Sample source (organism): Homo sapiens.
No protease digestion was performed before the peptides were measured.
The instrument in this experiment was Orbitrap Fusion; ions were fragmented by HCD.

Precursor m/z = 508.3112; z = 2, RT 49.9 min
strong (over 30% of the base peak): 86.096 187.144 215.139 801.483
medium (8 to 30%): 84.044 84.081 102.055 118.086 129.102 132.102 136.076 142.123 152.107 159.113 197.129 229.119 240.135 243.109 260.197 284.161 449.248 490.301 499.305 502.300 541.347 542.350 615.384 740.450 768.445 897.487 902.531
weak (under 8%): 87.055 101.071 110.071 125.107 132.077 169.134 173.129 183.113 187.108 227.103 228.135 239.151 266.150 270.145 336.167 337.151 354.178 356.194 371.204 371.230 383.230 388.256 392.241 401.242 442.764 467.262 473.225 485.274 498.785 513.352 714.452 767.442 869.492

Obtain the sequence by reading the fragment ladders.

Converting the precursor at m/z 508.3112 (2+) to neutral mass gives 1014.608 Da.

y series (read from the C-terminus; start 19.018, water plus a proton):
y1 132.102: +113.084 = L/I
y2 260.197: +128.095 = K
y3 388.256: +128.059 = Q
y4 502.300: +114.044 = N
y5 615.384: +113.084 = L/I
y6 714.452: +99.068 = V
y7 801.483: +87.031 = S
y8 902.531: +101.048 = T
Going from the last y ion to the whole peptide (MH+): 113.08 = L/I

b ions in order from the N-terminus, measured from a proton (1.007):
b2 215.139: +214.132 = a gap that fits L/I + T (order open)
b4 401.242: +186.103 = a gap that fits S + V (order open)

The spectrum matches LTSVINQKL, whose calculated mass is 1014.607 Da. The steps do not tell L from I, so the letters chosen there are not shown by the ladders.

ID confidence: 0.99
Fragment assignments: 84.04 = imm. Q-NH3, 84.08 = imm. K-NH3, 86.10 = imm. L/I, 87.06 = imm. N, 101.07 = imm. Q, 132.10 = y(1), 159.11 = SV-CO internal, 187.11 = SV internal, 187.14 = a(2), 197.13 = b(2)-H2O, 215.14 = b(2), 228.14 = IN internal, 243.11 = NQ internal, 260.20 = y(2), 284.16 = b(3)-H2O, 356.19 = INQ internal, 371.20 = NQK internal, 371.23 = y(3)-NH3, 383.23 = b(4)-H2O, 388.26 = y(3), 392.24 = y(7)-H2O²⁺, 401.24 = b(4), 442.76 = b(8)²⁺, 485.27 = y(4)-NH3, 499.31 = precursor-H2O²⁺, 502.30 = y(4), 615.38 = y(5), 714.45 = y(6), 801.48 = y(7), 902.53 = y(8)